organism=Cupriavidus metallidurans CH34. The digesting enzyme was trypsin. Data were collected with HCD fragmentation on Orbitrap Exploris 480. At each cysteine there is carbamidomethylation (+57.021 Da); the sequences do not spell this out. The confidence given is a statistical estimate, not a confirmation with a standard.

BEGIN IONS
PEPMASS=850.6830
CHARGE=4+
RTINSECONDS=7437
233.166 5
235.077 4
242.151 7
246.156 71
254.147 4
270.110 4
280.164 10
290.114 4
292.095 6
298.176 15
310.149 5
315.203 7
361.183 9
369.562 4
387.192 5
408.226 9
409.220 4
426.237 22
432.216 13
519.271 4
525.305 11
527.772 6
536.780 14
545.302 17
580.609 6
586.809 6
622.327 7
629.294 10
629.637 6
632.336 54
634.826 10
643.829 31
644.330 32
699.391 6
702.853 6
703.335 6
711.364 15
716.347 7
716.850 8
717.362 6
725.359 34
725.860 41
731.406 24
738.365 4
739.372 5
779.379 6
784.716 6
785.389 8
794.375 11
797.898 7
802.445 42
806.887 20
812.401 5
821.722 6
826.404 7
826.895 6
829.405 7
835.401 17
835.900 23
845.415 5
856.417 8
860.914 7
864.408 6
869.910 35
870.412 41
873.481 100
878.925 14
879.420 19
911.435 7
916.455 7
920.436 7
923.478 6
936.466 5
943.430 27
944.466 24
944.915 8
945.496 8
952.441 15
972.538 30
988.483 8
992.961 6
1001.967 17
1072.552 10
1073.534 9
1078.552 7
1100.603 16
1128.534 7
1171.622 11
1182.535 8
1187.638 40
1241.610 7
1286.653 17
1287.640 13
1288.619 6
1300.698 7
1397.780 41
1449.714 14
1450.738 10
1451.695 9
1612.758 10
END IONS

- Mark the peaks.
  873.481: y9; 246.156: y2; 632.336: y6; 802.445: y8; 1397.780: y14; 870.412: b16-NH3++; 725.860: b13++ M+1; 1187.638: y12; 869.910: b16-H2O++; 725.359: b13++; 644.330: b12++ M+1; 643.829: b12++; 972.538: y10; 943.430: b17-H2O++; 731.406: y7; 835.900: b15++ M+1; 426.237: internal PISQ; 806.887: b14++; 879.420: b16++ M+1; 835.401: b15++; 1001.967: b18++; 545.302: y5; 1286.653: b12; 1100.603: y11; 298.176: internal PIS; 952.441: b17++; 1449.714: b13; 536.780: b10++; 878.925: b16++; 432.216: y4; 525.305: internal PISQV; 1171.622: b11; 280.164: internal PIS-H2O; 1072.552: b10; 634.826: b12-H2O++; 1612.758: b14; 361.183: y3; 716.850: b13-NH3++; 826.404: b15-H2O++; 242.151: internal VAA; 716.347: b13-H2O++; 1300.698: y13; 797.898: b14-H2O++; 992.961: b18-H2O++; 527.772: b10-H2O++; 923.478: b26+++; 292.095: internal GSM(+15.99); 826.895: b15-NH3++; 699.391: y14++; 310.149: b3; 936.466: y26+++; 845.415: b8; 409.220: internal HTGL; 235.077: internal SM(+15.99); 738.365: b20+++

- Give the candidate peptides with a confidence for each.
    AHTGLLDHVQVDYYGSM(+15.99)VPISQVAAVSLADAR | 0.99

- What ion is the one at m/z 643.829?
  That's b12++ at m/z 643.829, in other words the first 12 residues (AHTGLLDHVQVD), charge 2+.

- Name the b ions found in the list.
  b3, b8, b10, b11, b12, b13, b14, b15, b16, b17, b18, b20 and b26.

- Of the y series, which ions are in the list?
  y2, y3, y4, y5, y6, y7, y8, y9, y10, y11, y12, y13, y14 and y26.

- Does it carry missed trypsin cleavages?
  Zero.